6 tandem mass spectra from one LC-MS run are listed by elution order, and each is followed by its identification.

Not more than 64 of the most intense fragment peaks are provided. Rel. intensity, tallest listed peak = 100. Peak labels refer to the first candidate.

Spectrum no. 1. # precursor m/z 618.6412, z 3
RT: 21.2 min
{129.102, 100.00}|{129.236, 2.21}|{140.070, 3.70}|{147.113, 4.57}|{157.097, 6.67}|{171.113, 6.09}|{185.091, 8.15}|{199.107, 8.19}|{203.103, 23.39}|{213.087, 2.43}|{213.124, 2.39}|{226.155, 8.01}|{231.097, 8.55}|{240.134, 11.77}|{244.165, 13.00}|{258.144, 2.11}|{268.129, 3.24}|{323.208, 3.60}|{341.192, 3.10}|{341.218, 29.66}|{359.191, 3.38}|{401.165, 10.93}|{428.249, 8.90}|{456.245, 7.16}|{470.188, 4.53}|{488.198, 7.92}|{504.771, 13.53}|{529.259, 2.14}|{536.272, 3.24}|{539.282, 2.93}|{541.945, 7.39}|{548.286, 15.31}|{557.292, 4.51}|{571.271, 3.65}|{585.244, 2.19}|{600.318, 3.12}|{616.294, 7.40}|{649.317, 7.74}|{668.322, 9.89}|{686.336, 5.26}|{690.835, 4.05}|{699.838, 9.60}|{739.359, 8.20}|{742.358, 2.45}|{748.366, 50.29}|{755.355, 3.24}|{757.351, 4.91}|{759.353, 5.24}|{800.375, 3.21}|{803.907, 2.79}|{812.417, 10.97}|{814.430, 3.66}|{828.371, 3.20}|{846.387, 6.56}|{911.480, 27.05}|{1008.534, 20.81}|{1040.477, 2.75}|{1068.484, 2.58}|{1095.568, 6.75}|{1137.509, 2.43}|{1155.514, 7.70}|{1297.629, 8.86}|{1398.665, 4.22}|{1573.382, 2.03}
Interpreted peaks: 147.113 -> y1 +K; 244.165 -> y2 +P; 341.218 -> y3 +P; 171.113 -> y3(2+); 428.249 -> y4 +S; 686.336 -> y6 +EE; 814.430 -> y7 +K; 911.480 -> y8 +P; 1008.534 -> y9 +P; 504.771 -> y9(2+); 1095.568 -> y10 +S; 548.286 -> y10(2+); 1398.665 -> y13 +TSD; 699.838 -> y13(2+); 748.366 -> y14(2+) +P; 812.417 -> y15(2+) +K; 541.945 -> y15(3+); 231.097 -> b2 +TE; 359.191 -> b3 +K; 456.245 -> b4 +P; 557.292 -> b5 +T; 759.353 -> b7 +SD; 846.387 -> b8 +S; 1040.477 -> b10 +PP; 1297.629 -> b12 +KE; 649.317 -> b12(2+); 757.351 -> b14(2+) +ES; 129.102 -> y1-H2O; 226.155 -> y2-H2O; 323.208 -> y3-H2O; 668.322 -> y6-H2O; 690.835 -> y13-H2O(2+); 739.359 -> y14-H2O(2+); 803.907 -> y15-NH3(2+); 213.087 -> b2-H2O; 539.282 -> b5-H2O; 828.371 -> b8-H2O; 203.103 -> a2; 157.097 -> int. SP-CO; 185.091 -> int. SP; 199.107 -> int. PT; 240.134 -> int. EK-H2O; 258.144 -> int. EK; 401.165 -> int. PTSD; 488.198 -> int. PTSDS; 571.271 -> int. PKEES
First choice: TEKPTSDSPPKEESPPK (very strong, 99%)
Formula: C79H128N20O31 | Mass error: -2.0 ppm | Cleavages seen: 14 of 16 | Organism: Marchantia polymorpha | Observed mass: 1852.902 Da

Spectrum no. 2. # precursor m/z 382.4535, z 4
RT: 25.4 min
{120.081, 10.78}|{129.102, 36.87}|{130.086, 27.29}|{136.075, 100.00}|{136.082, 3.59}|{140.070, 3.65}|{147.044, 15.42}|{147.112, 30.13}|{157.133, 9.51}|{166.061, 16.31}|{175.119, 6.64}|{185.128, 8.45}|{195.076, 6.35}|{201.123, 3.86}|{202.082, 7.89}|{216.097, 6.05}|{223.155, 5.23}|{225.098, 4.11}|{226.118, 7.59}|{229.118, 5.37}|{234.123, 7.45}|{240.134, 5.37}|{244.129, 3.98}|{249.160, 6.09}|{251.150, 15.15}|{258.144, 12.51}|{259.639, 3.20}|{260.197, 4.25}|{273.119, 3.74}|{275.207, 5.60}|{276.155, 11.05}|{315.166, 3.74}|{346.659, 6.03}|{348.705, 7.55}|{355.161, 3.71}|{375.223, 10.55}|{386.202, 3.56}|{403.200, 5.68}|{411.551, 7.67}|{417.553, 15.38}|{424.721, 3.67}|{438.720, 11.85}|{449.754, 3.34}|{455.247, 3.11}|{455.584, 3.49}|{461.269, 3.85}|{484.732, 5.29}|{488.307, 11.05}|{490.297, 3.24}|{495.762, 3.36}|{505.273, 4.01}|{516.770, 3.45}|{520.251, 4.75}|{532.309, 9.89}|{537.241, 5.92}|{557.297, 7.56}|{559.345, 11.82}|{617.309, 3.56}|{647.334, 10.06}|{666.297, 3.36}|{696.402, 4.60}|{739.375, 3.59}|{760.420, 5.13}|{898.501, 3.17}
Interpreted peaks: 147.112 -> y1 +K; 276.155 -> y2 +E; 375.223 -> y3 +V; 488.307 -> y4 +I; 559.345 -> y5 +A; 696.402 -> y6 +H; 348.705 -> y6(2+); 898.501 -> y8 +TT; 449.754 -> y8(2+); 557.297 -> y10(2+) +SQ; 417.553 -> y11(3+) +H; 455.247 -> y12(3+) +I; 484.732 -> b8(2+); 520.251 -> b9(2+) +A; 129.102 -> y1-H2O; 130.086 -> y1-NH3; 258.144 -> y2-H2O; 505.273 -> y9-NH3(2+); 617.309 -> y11-NH3(2+); 249.160 -> a2; 157.133 -> int. AI-CO; 185.128 -> int. AI; 201.123 -> int. VE-CO; 216.097 -> int. SQ; 223.155 -> int. IH-CO; 225.098 -> int. HS; 229.118 -> int. VE; 251.150 -> int. IH; 136.075 -> imm(Y); 455.584 -> y12(3+) 13C
First choice: YIHSQTTHAIVEK (very strong, 99%)
Formula: C68H107N19O21 | Mass error: -2.6 ppm | Cleavages seen: 10 of 12 | Organism: Marchantia polymorpha | Observed mass: 1525.785 Da

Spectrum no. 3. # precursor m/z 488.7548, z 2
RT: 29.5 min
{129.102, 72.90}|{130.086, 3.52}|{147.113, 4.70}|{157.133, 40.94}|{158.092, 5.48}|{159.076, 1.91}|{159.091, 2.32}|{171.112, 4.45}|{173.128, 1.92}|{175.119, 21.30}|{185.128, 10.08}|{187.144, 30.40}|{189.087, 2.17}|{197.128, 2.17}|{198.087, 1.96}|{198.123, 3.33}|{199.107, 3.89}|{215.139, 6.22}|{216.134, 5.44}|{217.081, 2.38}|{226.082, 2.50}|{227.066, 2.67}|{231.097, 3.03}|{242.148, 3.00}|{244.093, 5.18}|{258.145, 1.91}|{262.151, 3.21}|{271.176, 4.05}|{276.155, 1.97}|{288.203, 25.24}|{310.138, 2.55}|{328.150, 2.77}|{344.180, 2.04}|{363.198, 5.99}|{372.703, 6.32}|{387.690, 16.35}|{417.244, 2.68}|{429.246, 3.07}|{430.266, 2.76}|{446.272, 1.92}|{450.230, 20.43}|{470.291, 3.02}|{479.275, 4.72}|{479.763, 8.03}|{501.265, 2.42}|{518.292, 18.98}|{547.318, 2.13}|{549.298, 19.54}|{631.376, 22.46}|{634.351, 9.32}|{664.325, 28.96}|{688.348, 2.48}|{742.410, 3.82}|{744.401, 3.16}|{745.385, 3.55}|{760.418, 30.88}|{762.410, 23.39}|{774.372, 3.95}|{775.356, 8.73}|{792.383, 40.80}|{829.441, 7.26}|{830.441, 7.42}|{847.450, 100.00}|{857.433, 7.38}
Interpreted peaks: 175.119 -> y1 +R; 262.151 -> y2 +S; 363.198 -> y3 +T; 450.230 -> y4 +S; 549.298 -> y5 +V; 664.325 -> y6 +D; 792.383 -> y7 +Q; 185.128 -> b2 +AI; 158.092 -> y1-NH3; 774.372 -> y7-H2O; 775.356 -> y7-NH3; 387.690 -> y7-H2O(2+); 157.133 -> a2
First choice: AIQDVSTSR (very strong, 99%)
Formula: C39H69N13O16 | Mass error: -3.6 ppm | Cleavages seen: 7 of 8 | Observed mass: 975.495 Da

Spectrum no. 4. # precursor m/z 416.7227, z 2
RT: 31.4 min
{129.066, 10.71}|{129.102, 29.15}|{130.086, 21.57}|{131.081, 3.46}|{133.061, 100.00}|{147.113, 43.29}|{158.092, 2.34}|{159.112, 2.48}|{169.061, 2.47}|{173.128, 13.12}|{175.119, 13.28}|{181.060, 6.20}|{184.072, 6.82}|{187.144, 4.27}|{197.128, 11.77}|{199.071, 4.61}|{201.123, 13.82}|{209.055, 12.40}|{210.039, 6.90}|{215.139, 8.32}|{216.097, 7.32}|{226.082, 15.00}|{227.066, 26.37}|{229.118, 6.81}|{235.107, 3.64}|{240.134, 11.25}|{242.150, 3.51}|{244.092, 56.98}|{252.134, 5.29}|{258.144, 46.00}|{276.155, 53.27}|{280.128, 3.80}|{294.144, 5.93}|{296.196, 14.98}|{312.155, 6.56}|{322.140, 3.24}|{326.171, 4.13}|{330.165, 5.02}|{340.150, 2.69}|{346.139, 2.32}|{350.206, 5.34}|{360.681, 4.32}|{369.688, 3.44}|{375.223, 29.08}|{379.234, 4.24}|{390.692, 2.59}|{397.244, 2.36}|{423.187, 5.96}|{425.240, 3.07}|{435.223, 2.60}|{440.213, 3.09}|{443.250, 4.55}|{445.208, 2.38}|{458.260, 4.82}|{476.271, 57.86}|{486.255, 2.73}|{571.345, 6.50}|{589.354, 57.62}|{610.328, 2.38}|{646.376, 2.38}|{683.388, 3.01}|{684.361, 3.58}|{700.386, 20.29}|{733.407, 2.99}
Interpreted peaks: 147.113 -> y1 +K; 276.155 -> y2 +E; 375.223 -> y3 +V; 476.271 -> y4 +T; 589.354 -> y5 +L; 244.092 -> b2 +DQ; 129.102 -> y1-H2O; 130.086 -> y1-NH3; 258.144 -> y2-H2O; 458.260 -> y4-H2O; 571.345 -> y5-H2O; 700.386 -> y6-NH3; 350.206 -> y6-H2O(2+); 226.082 -> b2-H2O; 227.066 -> b2-NH3; 340.150 -> b3-NH3; 440.213 -> b4-H2O; 216.097 -> a2; 173.128 -> int. TV-CO; 187.144 -> int. LT-CO; 197.128 -> int. LT-H2O; 201.123 -> int. TV; 215.139 -> int. LT; 229.118 -> int. VE; 242.150 -> int. QL; 312.155 -> int. TVE-H2O; 330.165 -> int. TVE; 443.250 -> int. LTVE
First choice: DQLTVEK (very strong, 99%)
Formula: C35H61N9O14 | Mass error: -3.5 ppm | Cleavages seen: 5 of 6 | Observed mass: 831.431 Da

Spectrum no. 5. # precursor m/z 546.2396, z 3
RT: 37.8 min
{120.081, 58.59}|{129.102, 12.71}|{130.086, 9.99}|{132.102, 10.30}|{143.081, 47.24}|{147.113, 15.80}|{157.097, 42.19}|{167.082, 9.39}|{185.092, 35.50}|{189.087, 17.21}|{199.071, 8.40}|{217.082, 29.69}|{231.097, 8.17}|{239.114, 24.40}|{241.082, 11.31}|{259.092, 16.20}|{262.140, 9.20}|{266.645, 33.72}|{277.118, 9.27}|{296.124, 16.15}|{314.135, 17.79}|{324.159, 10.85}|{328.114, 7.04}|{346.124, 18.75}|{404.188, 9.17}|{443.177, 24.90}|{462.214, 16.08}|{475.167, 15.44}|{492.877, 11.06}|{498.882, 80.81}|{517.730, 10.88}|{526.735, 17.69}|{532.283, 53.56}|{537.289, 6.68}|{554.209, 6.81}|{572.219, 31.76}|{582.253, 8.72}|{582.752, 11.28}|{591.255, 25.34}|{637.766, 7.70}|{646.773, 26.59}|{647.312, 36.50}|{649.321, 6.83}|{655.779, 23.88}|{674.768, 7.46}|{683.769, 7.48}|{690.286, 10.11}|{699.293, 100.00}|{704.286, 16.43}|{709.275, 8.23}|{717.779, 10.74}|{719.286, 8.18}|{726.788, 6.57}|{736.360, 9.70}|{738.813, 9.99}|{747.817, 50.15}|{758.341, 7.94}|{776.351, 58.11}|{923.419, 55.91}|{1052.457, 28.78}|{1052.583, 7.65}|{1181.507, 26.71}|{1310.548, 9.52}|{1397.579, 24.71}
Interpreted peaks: 147.113 -> y1 +K; 262.140 -> y2 +D; 532.283 -> y4 +NR; 266.645 -> y4(2+); 647.312 -> y5 +D; 324.159 -> y5(2+); 776.351 -> y6 +E; 923.419 -> y7 +F; 462.214 -> y7(2+); 1052.457 -> y8 +E; 526.735 -> y8(2+); 1181.507 -> y9 +E; 591.255 -> y9(2+); 1310.548 -> y10 +E; 655.779 -> y10(2+); 1397.579 -> y11 +S; 699.293 -> y11(2+); 747.817 -> y12(2+) +P; 498.882 -> y12(3+); 143.081 -> b2 +AA; 129.102 -> y1-H2O; 130.086 -> y1-NH3; 758.341 -> y6-H2O; 517.730 -> y8-H2O(2+); 582.253 -> y9-H2O(2+); 646.773 -> y10-H2O(2+); 690.286 -> y11-H2O(2+); 738.813 -> y12-H2O(2+); 157.097 -> int. PS-CO; 167.082 -> int. PS-H2O; 185.092 -> int. PS; 189.087 -> int. SE-CO; 199.071 -> int. SE-H2O; 217.082 -> int. SE; 231.097 -> int. EE-CO; 241.082 -> int. EE-H2O; 259.092 -> int. EE; 277.118 -> int. EF; 296.124 -> int. PSE-H2O; 314.135 -> int. PSE; 328.114 -> int. SEE-H2O; 346.124 -> int. SEE; 443.177 -> int. PSEE; 475.167 -> int. SEEE; 572.219 -> int. PSEEE; 719.286 -> int. PSEEEF; 120.081 -> imm(F); 582.752 -> y9-H2O(2+) 13C
First choice: AAPSEEEFEDNRDK (very strong, 99%)
Formula: C67H101N19O29 | Mass error: -2.6 ppm | Cleavages seen: 11 of 13 | Organism: Marchantia polymorpha | Observed mass: 1635.697 Da

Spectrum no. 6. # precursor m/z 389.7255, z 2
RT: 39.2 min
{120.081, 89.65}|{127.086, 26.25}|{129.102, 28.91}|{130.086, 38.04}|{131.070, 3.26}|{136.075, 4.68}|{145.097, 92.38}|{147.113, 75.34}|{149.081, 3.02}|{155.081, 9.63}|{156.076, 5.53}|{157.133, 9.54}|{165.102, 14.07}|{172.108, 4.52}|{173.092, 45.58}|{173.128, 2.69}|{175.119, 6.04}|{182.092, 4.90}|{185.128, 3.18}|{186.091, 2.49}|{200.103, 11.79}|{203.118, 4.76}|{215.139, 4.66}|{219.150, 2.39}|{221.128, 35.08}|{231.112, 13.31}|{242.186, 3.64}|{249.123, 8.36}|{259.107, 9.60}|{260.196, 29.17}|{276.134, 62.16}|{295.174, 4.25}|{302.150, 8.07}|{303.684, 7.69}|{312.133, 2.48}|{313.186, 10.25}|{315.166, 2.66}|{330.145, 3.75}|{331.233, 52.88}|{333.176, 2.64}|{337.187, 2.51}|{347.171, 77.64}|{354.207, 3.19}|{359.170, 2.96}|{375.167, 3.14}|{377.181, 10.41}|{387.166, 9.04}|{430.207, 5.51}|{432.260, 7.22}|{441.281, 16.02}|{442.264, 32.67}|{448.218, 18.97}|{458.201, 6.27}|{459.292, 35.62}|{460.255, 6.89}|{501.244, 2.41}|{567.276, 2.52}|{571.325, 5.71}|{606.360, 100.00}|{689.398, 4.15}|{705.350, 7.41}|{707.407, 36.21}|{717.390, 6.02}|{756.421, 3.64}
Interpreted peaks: 147.113 -> y1 +K; 260.196 -> y2 +I; 331.233 -> y3 +A; 459.292 -> y4 +Q; 606.360 -> y5 +F; 303.684 -> y5(2+); 707.407 -> y6 +T; 354.207 -> y6(2+); 173.092 -> b2 +AT; 448.218 -> b4 +FQ; 129.102 -> y1-H2O; 130.086 -> y1-NH3; 242.186 -> y2-H2O; 441.281 -> y4-H2O; 442.264 -> y4-NH3; 295.174 -> y5-NH3(2+); 689.398 -> y6-H2O; 155.081 -> b2-H2O; 302.150 -> b3-H2O; 430.207 -> b4-H2O; 501.244 -> b5-H2O; 145.097 -> a2; 157.133 -> int. AI-CO; 172.108 -> int. QA-CO; 185.128 -> int. AI; 200.103 -> int. QA; 221.128 -> int. TF-CO; 231.112 -> int. TF-H2O; 249.123 -> int. TF; 276.134 -> int. FQ; 313.186 -> int. QAI; 347.171 -> int. FQA; 359.170 -> int. TFQ-H2O; 377.181 -> int. TFQ; 460.255 -> int. FQAI; 120.081 -> imm(F)
First choice: ATFQAIK (very strong, 99%)
Formula: C36H59N9O10 | Mass error: -2.6 ppm | Cleavages seen: 6 of 6 | Observed mass: 777.436 Da

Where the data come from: Biological source: Marchantia polymorpha. Protein digestion was performed with trypsin. MS2 spectra: HCD, acquired on Orbitrap Exploris 480.